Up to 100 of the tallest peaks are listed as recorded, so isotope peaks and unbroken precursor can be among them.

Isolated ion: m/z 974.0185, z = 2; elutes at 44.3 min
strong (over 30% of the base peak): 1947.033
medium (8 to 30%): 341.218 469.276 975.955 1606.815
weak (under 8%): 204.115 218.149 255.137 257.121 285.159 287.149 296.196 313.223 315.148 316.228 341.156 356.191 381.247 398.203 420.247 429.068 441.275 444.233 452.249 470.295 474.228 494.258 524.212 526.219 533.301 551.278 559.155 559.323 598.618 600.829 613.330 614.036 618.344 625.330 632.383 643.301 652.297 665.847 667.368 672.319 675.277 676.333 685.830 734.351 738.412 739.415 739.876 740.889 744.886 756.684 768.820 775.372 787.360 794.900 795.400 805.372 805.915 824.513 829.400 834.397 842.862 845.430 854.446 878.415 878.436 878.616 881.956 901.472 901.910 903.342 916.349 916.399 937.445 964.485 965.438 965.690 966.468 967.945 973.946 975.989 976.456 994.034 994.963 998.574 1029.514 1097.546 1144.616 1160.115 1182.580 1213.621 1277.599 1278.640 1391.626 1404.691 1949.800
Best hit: unknown

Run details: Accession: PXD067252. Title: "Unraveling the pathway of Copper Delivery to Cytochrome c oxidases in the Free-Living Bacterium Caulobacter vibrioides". Material from Caulobacter vibrioides NA1000 was analysed. Sample details: strain: NA1000; material: whole cells. Peptides were produced with trypsin as the protease. Spectra were acquired on timsTOF Pro.